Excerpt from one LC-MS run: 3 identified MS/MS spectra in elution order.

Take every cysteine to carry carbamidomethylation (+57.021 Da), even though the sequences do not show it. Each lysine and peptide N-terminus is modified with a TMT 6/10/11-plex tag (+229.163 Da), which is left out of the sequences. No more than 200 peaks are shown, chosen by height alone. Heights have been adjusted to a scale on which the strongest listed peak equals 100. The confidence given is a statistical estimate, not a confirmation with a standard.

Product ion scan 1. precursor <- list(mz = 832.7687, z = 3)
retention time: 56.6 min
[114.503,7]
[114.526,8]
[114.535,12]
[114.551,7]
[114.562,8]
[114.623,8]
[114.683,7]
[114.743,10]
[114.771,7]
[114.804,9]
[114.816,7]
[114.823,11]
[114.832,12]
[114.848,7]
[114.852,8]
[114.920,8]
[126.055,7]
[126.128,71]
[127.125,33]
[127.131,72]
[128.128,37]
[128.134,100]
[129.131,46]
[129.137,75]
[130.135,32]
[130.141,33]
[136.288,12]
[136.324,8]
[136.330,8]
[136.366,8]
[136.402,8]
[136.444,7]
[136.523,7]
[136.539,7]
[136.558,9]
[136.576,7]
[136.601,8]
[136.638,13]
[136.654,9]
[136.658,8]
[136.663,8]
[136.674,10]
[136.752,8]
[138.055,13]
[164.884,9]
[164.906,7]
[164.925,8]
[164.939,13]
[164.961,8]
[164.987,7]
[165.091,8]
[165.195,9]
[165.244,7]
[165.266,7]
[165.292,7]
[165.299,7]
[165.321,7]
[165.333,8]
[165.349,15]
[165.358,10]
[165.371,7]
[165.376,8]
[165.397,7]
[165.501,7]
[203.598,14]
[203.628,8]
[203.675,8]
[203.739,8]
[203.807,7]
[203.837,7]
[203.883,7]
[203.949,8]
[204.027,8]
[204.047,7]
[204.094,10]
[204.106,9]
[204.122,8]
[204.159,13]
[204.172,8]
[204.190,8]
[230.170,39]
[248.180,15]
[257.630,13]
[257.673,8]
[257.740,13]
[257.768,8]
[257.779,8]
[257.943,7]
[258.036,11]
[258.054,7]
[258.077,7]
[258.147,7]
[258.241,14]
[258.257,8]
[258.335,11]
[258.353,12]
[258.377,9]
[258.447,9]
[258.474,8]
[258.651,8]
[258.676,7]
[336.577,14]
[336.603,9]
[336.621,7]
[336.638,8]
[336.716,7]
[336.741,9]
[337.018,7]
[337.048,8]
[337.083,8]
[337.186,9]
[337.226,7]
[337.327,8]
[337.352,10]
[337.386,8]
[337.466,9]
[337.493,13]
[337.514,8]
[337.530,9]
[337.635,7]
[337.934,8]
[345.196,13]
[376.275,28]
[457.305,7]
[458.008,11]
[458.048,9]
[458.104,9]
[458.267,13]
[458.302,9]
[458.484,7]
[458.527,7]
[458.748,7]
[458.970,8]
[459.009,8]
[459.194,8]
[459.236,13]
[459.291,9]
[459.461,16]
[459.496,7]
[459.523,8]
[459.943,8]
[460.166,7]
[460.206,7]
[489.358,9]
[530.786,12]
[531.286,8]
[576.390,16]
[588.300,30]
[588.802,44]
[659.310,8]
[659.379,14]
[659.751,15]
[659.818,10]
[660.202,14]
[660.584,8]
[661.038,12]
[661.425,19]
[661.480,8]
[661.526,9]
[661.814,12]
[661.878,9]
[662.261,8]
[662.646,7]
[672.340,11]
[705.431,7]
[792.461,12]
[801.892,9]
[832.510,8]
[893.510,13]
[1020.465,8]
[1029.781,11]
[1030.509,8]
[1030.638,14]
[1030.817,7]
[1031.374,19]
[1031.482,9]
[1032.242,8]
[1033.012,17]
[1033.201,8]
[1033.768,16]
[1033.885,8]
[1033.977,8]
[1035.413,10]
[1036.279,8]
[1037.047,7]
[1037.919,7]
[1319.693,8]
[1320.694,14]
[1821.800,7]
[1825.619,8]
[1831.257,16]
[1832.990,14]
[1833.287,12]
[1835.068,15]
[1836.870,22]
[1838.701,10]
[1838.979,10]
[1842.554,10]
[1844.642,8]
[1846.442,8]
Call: DEKNDDGPSGQTSESLK selected as M+2 [highly likely, 90%]
Peaks accounted for: y1 (376.275); y2 (489.358); y3 (576.390); y4 (705.431); y5 (792.461); y6 (893.510); y11 (1319.693); b1 (345.196); b5++ (530.786); b6++ (588.300); whole tag (230.170); reporter (126.128); reporter (127.125); reporter (127.131); reporter (128.128); reporter (128.134); reporter (129.131); reporter (129.137); reporter (130.135); reporter (130.141); b5++ isotope (531.286); b6++ isotope (588.802); y11 isotope (1320.694)

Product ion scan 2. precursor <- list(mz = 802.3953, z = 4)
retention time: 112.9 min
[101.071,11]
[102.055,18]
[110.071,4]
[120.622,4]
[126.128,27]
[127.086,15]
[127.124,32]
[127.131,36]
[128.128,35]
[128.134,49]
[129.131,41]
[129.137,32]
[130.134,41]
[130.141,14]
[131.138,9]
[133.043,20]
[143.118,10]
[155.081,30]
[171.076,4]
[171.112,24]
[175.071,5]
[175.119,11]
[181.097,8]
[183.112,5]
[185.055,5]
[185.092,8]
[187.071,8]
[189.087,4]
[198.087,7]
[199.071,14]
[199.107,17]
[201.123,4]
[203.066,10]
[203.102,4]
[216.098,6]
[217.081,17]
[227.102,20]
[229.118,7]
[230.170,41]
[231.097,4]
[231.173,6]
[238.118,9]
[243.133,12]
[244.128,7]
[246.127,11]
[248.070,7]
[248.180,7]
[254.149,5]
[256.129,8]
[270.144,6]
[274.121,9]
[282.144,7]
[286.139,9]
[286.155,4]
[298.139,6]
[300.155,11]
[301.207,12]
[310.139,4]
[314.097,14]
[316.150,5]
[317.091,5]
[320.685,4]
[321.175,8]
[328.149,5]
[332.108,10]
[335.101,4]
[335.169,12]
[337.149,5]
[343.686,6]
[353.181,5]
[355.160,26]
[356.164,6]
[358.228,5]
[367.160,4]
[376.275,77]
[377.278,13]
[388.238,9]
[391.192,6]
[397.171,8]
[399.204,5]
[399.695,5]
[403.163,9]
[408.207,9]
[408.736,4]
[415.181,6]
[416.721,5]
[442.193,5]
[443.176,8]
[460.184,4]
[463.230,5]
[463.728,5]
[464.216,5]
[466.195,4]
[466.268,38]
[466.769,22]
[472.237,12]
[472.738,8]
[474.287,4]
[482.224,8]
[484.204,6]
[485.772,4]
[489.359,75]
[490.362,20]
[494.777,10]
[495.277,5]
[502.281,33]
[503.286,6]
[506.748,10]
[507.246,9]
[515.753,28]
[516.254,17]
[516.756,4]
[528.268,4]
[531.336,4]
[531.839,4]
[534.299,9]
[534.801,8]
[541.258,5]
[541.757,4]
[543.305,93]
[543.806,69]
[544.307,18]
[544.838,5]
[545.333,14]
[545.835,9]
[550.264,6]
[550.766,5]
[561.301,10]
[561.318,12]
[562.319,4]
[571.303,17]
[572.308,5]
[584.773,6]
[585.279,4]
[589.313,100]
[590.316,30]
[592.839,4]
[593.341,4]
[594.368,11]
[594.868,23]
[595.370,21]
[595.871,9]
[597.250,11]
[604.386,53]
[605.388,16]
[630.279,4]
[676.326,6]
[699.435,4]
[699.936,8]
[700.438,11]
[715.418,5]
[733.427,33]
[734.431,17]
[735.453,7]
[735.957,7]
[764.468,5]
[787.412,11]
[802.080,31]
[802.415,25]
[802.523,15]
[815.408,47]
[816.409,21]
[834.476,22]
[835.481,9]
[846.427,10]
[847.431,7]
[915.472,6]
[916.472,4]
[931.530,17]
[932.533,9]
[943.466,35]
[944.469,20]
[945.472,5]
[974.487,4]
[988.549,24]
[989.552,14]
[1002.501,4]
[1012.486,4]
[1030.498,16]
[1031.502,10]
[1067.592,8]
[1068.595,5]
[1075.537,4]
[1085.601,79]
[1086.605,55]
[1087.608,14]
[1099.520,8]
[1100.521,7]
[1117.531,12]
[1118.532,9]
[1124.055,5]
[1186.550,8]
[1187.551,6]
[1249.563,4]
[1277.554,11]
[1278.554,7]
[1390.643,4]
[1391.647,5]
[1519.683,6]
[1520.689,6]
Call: ASNSPEQSSCLEGLDSEVPGPTEDLK selected as M+2 [almost certain, 99%]
Peaks accounted for: y1 (376.275); y2 (489.359); y3 (604.386); y4 (733.427); y5 (834.476); y6 (931.530); y6++ (466.268); y7 (988.549); y7++ (494.777); y8 (1085.601); y8++ (543.305); y9++ (592.839); b1 (301.207); b2 (388.238); b3 (502.281); b4 (589.313); b6 (815.408); b7 (943.466); b8 (1030.498); b9 (1117.531); b10 (1277.554); b11 (1390.643); b12 (1519.683); y4-H2O (715.418); y5-H2O++ (408.736); y7-H2O++ (485.772); y8-H2O (1067.592); y8-H2O++ (534.299); b4-H2O (571.303); b8-H2O (1012.486); b9-H2O (1099.520); a3 (474.287); a4 (561.318); a6 (787.412); a7 (915.472); a8 (1002.501); a10 (1249.563); internal PG-CO (127.086); internal GL-CO (143.118); internal PG (155.081); internal GL (171.112); internal SS (175.071); internal PT-H2O (181.097); internal DS-H2O (185.055); internal SP (185.092); internal EG (187.071); internal SE-CO (189.087); internal QS-H2O (198.087); internal SE-H2O (199.071); internal PT (199.107); internal LD-CO (201.123); internal DS (203.066); internal TE-CO (203.102); internal QS (216.098); internal SE (217.081); internal PE (227.102); internal LD (229.118); internal TE (231.097); internal GPT-H2O (238.118); internal LE (243.133); internal CL-CO (246.127); internal SC (248.070); internal VPG (254.149); internal GPT (256.129); internal CL (274.121); internal LEG-H2O (282.144); internal GLD (286.139); internal LDS-H2O (298.139); internal LEG (300.155); internal PTE-H2O (310.139); internal DSE-H2O (314.097); internal LDS (316.150); internal SSC-H2O (317.091); internal PTE (328.149); internal DSE (332.108); internal SSC (335.101); internal PEQ-H2O (337.149); internal PGPT (353.181); internal PEQ (355.160); internal CLE (403.163); internal EGLD (415.181); internal SPEQ (442.193); internal PTED (443.176); internal CLEG (460.184); internal PGPTE (482.224); internal PGPTED (597.250); imm. Q (101.071); imm. E (102.055); imm. C(cam) (133.043); whole tag (230.170); reporter (126.128); reporter (127.124); reporter (127.131); reporter (128.128); reporter (128.134); reporter (129.131); reporter (129.137); reporter (130.134); reporter (130.141); reporter (131.138); whole tag isotope (231.173); internal PEQ isotope (356.164); y1 isotope (377.278); y6++ isotope (466.769); y2 isotope (490.362); y7++ isotope (495.277); b3 isotope (503.286); y8-H2O++ isotope (534.801); y8++ isotope (543.806); y8++ 2nd isotope (544.307); a4 isotope (562.319); b4-H2O isotope (572.308); b4 isotope (590.316); y9++ isotope (593.341); y3 isotope (605.388); y4 isotope (734.431); b6 isotope (816.409); y5 isotope (835.481); a7 isotope (916.472); y6 isotope (932.533); b7 isotope (944.469); b7 2nd isotope (945.472); y7 isotope (989.552); b8 isotope (1031.502); y8-H2O isotope (1068.595); y8 isotope (1086.605); y8 2nd isotope (1087.608); b9-H2O isotope (1100.521); b9 isotope (1118.532); b10 isotope (1278.554); b11 isotope (1391.647); b12 isotope (1520.689)

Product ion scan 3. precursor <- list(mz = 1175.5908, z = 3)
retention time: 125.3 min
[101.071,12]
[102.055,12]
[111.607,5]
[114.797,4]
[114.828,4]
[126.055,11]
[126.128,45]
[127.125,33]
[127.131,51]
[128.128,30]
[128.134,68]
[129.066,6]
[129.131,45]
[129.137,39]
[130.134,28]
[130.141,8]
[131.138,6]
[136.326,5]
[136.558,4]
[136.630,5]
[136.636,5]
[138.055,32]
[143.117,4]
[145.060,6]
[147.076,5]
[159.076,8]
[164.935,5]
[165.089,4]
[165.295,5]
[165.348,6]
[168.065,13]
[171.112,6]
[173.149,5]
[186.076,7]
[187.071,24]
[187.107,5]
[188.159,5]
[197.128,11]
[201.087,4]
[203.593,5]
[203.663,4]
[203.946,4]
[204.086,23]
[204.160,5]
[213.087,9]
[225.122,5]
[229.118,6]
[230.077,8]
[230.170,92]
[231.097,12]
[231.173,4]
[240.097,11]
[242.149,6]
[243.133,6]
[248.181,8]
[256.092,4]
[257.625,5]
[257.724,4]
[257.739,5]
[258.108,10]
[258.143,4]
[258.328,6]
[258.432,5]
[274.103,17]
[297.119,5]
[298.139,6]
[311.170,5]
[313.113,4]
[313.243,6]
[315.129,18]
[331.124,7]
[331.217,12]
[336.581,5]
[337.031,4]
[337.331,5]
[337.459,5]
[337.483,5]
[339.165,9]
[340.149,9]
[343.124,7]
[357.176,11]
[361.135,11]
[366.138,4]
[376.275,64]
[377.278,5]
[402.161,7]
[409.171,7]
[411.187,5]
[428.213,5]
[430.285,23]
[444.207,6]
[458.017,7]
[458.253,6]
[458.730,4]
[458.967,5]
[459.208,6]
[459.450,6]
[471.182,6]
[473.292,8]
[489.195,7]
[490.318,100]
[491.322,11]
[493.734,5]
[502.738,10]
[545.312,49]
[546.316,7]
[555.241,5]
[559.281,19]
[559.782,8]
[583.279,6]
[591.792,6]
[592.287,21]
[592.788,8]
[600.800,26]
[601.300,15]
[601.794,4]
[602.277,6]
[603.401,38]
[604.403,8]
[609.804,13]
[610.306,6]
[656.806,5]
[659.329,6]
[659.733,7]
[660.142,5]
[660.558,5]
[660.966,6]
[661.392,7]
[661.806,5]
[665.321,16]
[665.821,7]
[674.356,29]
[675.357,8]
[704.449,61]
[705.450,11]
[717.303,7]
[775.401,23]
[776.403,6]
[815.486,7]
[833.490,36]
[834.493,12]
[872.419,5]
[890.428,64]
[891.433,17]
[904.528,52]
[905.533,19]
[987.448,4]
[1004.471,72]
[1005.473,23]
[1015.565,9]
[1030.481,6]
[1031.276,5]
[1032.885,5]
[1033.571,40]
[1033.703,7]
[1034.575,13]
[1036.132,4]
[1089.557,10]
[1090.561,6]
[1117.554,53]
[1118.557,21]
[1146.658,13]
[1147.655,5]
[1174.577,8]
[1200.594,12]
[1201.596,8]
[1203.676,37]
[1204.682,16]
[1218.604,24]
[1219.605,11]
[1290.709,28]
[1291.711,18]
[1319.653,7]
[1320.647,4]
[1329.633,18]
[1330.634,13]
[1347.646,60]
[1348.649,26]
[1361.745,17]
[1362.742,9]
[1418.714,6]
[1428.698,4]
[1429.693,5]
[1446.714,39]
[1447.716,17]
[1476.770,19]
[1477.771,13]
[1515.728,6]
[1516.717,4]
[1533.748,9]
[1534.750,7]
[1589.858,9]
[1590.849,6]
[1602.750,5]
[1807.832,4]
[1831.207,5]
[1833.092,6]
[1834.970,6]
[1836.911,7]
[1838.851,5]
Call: TVDETDNLTEVSSGEQLDASGLEAETLNK selected as M+1 [almost certain, 99%]
Peaks accounted for: y1 (376.275); y2 (490.318); y3 (603.401); y4 (704.449); y5 (833.490); y6 (904.528); y7 (1033.571); y8 (1146.658); y9 (1203.676); y10 (1290.709); y11 (1361.745); y12 (1476.770); y13 (1589.858); b1 (331.217); b2 (430.285); b3 (545.312); b4 (674.356); b5 (775.401); b6 (890.428); b7 (1004.471); b8 (1117.554); b9 (1218.604); b10 (1347.646); b11 (1446.714); b12 (1533.748); y2-NH3 (473.292); y5-H2O (815.486); y7-H2O (1015.565); b6-H2O (872.419); b7-NH3 (987.448); b9-H2O (1200.594); b10-H2O (1329.633); b11-H2O (1428.698); b11-NH3 (1429.693); b12-H2O (1515.728); a8 (1089.557); a10 (1319.653); a11 (1418.714); internal GL-CO (143.117); internal SG (145.060); internal AS (159.076); internal GL (171.112); internal GE (187.071); internal VS (187.107); internal EA (201.087); internal ET-H2O (213.087); internal LE-H2O (225.122); internal EV (229.118); internal DN (230.077); internal ET (231.097); internal EQ-H2O (240.097); internal QL (242.149); internal LE (243.133); internal SGE-H2O (256.092); internal EQ (258.108); internal SGL (258.143); internal SGE (274.103); internal GEQ-H2O (297.119); internal TDN-H2O (313.113); internal GEQ (315.129); internal TDN (331.124); internal QLD (357.176); internal SSGE (361.135); internal SGEQ (402.161); internal GEQL (428.213); internal TDNL (444.207); imm. Q (101.071); imm. E (102.055); whole tag (230.170); reporter (126.128); reporter (127.125); reporter (127.131); reporter (128.128); reporter (128.134); reporter (129.131); reporter (129.137); reporter (130.134); reporter (130.141); reporter (131.138); whole tag isotope (231.173); y1 isotope (377.278); y2 isotope (491.322); b3 isotope (546.316); y3 isotope (604.403); b4 isotope (675.357); y4 isotope (705.450); b5 isotope (776.403); y5 isotope (834.493); b6 isotope (891.433); y6 isotope (905.533); b7 isotope (1005.473); y7 isotope (1034.575); a8 isotope (1090.561); b8 isotope (1118.557); y8 isotope (1147.655); b9-H2O isotope (1201.596); y9 isotope (1204.682); b9 isotope (1219.605); y10 isotope (1291.711); a10 isotope (1320.647); b10-H2O isotope (1330.634); b10 isotope (1348.649); y11 isotope (1362.742); b11 isotope (1447.716); y12 isotope (1477.771); b12 isotope (1534.750); y13 isotope (1590.849)

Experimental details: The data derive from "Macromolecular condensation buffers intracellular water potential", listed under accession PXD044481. organism=Mus musculus. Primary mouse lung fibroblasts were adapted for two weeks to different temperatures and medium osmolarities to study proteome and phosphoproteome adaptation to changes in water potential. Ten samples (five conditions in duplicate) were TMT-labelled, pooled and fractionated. The protein sample was treated with trypsin for digestion. For these measurements the instrument was Q Exactive and fragmentation was done by HCD.